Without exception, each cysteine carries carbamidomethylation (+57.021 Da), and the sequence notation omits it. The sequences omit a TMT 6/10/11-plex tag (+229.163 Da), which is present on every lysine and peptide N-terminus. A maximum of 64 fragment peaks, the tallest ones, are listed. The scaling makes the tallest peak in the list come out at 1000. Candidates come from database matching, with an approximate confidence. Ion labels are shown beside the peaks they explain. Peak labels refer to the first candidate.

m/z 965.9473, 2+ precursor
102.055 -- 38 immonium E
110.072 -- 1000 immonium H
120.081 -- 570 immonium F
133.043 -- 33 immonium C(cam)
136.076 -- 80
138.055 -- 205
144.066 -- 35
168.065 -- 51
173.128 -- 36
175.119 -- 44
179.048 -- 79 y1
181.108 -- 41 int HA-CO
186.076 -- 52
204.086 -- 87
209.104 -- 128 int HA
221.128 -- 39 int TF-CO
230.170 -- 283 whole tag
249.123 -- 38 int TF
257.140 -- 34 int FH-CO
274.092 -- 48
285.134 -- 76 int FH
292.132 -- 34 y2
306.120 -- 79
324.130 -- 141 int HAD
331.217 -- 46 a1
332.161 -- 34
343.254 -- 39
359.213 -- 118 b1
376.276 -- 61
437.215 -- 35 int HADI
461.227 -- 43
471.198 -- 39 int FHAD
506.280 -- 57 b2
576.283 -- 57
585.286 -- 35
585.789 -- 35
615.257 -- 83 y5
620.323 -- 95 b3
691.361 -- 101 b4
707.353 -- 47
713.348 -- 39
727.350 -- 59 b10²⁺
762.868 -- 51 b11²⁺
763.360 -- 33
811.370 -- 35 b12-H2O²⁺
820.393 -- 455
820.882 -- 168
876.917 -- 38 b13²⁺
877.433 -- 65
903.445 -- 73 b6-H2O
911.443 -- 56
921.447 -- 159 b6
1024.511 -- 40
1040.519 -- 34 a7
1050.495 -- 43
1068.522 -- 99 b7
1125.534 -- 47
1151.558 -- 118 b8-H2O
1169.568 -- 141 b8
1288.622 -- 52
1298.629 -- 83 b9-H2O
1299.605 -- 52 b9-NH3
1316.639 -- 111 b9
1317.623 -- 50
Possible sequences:
1) EFNAETFTFHADIC, probability 0.50
2) EFNAETFTFHADLC, probability 0.50
Mass alone cannot separate the I and L versions.
Observed mass: 1929.880 Da

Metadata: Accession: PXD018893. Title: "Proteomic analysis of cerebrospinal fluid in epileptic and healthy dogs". The material is from Canis lupus familiaris. Experimental condition: material: cerebrospinal fluid. enzyme=trypsin. Mass spectrometer: Q Exactive Plus.